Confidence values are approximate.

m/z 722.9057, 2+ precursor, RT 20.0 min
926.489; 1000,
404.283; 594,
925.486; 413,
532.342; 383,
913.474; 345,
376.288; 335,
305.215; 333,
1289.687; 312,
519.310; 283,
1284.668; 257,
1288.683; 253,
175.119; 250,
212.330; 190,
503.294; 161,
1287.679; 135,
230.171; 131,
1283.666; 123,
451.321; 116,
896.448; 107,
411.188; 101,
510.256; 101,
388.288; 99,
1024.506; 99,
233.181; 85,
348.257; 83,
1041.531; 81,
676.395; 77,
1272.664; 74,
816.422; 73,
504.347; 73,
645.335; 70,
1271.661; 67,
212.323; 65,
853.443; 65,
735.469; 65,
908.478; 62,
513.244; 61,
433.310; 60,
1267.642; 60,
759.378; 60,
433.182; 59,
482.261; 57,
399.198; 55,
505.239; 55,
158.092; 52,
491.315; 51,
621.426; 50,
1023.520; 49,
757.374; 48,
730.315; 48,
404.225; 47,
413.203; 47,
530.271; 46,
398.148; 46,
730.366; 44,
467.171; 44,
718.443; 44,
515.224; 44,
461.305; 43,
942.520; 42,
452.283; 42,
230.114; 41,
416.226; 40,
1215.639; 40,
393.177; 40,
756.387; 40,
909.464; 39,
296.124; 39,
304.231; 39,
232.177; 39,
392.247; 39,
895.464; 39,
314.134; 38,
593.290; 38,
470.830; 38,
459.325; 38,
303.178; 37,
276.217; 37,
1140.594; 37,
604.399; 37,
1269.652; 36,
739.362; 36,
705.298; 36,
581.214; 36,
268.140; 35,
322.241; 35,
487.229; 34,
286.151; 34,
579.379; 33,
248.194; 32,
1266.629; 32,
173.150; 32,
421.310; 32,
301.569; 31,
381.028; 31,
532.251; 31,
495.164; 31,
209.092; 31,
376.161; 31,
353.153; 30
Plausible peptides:
#1 (tmtpro)-VQPPSEVTQR: confident
Mods: a TMTpro tag on the N-terminus; Chemical formula: C56[13C]7H106N16[15N]2O20; Cleavages seen: 7 of 9; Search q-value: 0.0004; Order not shown by the fragments: P4-E6
Labelled peaks: 404.283 (b1+), 532.342 (b2+), 913.474 (y8+), 376.288 (a1+), 305.215 (tag ion), 175.119 (y1+), 503.294 (y4+), 896.448 (y8-NH3+), 411.188 (internal-PPSE), 510.256 (internal-PPSEV), 1024.506 (y9-NH3+), 1041.531 (y9+), 816.422 (y7+), 504.347 (a2+), 158.092 (y1-NH3+), 1023.520 (y9-H2O+), 404.225 (y3+), 413.203 (internal-PSEV), 942.520 (b6+), 296.124 (internal-PSE-H2O), 895.464 (y8-H2O+), 314.134 (internal-PSE), 303.178 (y2+), 286.151 (y2-NH3+)

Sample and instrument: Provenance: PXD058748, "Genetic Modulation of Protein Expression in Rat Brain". Species: Rattus norvegicus. Conditions of this sample: material: whole brain. The protease used was trypsin. Fragment spectra were generated by HCD and measured on Orbitrap Fusion.